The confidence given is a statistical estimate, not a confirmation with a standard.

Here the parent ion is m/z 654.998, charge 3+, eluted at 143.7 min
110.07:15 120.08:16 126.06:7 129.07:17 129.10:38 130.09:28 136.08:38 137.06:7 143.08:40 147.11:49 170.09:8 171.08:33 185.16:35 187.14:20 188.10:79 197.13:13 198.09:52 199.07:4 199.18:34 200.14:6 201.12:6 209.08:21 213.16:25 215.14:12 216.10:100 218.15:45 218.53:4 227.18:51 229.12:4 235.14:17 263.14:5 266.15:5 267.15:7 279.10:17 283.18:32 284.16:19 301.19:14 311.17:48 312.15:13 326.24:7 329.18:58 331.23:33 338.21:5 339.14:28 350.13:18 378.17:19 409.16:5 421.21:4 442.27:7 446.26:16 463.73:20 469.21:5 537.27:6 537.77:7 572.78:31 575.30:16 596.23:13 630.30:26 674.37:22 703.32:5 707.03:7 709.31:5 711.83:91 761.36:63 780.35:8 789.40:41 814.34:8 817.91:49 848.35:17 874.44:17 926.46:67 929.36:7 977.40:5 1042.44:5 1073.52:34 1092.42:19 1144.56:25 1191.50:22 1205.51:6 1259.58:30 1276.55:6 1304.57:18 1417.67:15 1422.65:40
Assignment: NTLLVYDAFHDVEDLAK (confident)
Modified residues: none | Formula: C89H135N21O29 | Theoretical neutral mass: 1961.9735 Da | From protein: Aconitate hydratase B (acnB, B9L6J0) | Precursor neutral mass: 1961.972 Da | Residues the ladder does not order: N1-T2
Annotation:
  147.11 y1
  218.15 y2
  331.23 y3
  446.26 y4
  575.30 y5
  674.37 y6
  789.40 y7
  926.46 y8
  463.73 y8++
  1073.52 y9
  537.27 y9++
  1144.56 y10
  572.78 y10++
  1259.58 y11
  630.30 y11++
  1422.65 y12
  711.83 y12++
  761.36 y13++
  817.91 y14++
  874.44 y15++
  216.10 b2
  329.18 b3
  442.27 b4
  129.10 y1-H2O
  130.09 y1-NH3
  200.14 y2-H2O
  201.12 y2-NH3
  703.32 y12-NH3++
  198.09 b2-H2O
  199.07 b2-NH3
  311.17 b3-H2O
  312.15 b3-NH3
  188.10 a2
  301.19 a3
  185.16 internal-LV-CO
  187.14 internal-TL-CO
  197.13 internal-TL-H2O
  199.18 internal-LL-CO
  213.16 internal-LV
  215.14 internal-TL
  227.18 internal-LL
  229.12 internal-VE
  235.14 internal-VY-CO
  263.14 internal-VY
  279.10 internal-YD
  326.24 internal-LLV
  350.13 internal-YDA
  378.17 internal-VYD
  110.07 imm H
  120.08 imm F
  136.08 imm Y
  537.77 y9++ isotope

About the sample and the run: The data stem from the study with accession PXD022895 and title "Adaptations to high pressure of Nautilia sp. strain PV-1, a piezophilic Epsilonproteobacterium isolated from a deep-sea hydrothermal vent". The sample was taken from Nautilia sp. PV-1. Sample conditions: strain: PV-1; material: cells; genome: NZ_CP026530. Protease used: trypsin. Recorded on Q Exactive HF.